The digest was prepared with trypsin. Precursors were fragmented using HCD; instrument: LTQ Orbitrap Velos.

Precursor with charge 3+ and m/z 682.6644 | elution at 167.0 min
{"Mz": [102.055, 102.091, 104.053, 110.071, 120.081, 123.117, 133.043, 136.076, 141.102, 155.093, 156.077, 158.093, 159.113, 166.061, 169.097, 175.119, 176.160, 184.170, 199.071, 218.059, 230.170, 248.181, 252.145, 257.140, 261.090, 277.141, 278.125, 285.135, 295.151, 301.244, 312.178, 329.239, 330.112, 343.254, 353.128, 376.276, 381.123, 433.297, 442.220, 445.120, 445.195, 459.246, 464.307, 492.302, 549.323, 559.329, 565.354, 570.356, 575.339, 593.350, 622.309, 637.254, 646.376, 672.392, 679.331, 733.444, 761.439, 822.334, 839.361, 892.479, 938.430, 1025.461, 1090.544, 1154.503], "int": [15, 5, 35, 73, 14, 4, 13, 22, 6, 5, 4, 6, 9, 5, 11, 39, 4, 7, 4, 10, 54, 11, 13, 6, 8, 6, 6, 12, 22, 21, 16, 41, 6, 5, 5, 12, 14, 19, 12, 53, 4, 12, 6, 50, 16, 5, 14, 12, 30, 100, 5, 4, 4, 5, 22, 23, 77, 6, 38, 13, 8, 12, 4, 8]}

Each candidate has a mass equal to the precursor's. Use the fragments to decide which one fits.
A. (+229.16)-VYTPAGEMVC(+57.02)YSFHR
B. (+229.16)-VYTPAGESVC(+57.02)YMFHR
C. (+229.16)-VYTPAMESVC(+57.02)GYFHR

C.

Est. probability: 99%
Fragment ions: 175.119 = y1, 312.178 = y2, 459.246 = y3, 622.309 = y4, 679.331 = y5, 839.361 = y6, 938.430 = y7, 1025.461 = y8, 1154.503 = y9, 329.239 = b1, 492.302 = b2, 593.350 = b3, 761.439 = b5, 892.479 = b6, 158.093 = y1-NH3, 295.151 = y2-NH3, 442.220 = y3-NH3, 822.334 = y6-NH3, 575.339 = b3-H2O, 672.392 = b4-H2O, 1090.544 = b8-H2O, 301.244 = a1, 464.307 = a2, 565.354 = a3, 733.444 = a5, 141.102 = int(PA-CO), 169.097 = int(PA), 218.059 = int(C(+57.02)G), 257.140 = int(FH-CO), 261.090 = int(ME), 285.135 = int(FH), 381.123 = int(C(+57.02)GY), 102.055 = immonium E, 104.053 = immonium M, 110.071 = immonium H, 120.081 = immonium F, 133.043 = immonium C(cam), 136.076 = immonium Y, 230.170 = cleaved tag